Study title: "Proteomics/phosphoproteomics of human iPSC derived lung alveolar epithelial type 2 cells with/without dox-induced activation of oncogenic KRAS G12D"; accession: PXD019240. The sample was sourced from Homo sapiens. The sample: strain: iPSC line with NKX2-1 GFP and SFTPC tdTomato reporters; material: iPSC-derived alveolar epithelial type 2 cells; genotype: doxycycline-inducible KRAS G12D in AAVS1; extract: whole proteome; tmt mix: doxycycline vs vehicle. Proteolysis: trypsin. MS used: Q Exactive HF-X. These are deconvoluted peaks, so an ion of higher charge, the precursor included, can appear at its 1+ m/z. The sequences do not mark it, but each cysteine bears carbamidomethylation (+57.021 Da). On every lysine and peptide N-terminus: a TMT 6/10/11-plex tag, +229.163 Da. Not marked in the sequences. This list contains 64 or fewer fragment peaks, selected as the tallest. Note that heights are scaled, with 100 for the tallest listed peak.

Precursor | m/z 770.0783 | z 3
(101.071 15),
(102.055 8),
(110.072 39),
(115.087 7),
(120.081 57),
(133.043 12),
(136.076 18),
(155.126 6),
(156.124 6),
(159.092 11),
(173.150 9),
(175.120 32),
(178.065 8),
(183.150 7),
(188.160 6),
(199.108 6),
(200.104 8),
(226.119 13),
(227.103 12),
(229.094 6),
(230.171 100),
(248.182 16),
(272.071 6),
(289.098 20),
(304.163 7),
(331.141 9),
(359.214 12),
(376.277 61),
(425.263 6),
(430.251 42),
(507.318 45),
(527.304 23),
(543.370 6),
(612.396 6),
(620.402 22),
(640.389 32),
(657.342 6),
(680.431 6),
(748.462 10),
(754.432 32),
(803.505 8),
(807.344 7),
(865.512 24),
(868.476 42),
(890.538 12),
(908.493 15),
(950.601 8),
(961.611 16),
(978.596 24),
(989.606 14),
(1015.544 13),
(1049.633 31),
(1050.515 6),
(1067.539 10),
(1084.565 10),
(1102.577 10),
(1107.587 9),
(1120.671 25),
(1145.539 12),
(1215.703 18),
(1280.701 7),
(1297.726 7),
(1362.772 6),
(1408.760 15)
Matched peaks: 376.277 y1 +K, 507.318 y2 +M, 620.402 y3 +L, 748.462 y4 +Q, 908.493 y5 +C, 1107.587 y7 +AQ, 359.214 b1 +E, 430.251 b2 +A, 527.304 b3 +P, 640.389 b4 +L, 754.432 b5 +N, 868.476 b6 +N, 1015.544 b7 +F, 1102.577 b8 +S, 1084.565 b8-H2O, 612.396 a4, 101.071 imm(Q), 102.055 imm(E), 120.081 imm(F), 133.043 imm(C(cam)), 230.171 intact tag
First choice: EAPLNNFSVAQCQLMK
ID confidence: 99%
Chemical formula: C95[13C]8H168N24[15N]2O29S2 | Monoisotopic mass: 2307.2121 Da | Explained intensity: 52% | Backbone bonds with an ion: 14 of 15 | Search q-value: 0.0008 | Precursor neutral mass: 2307.213 Da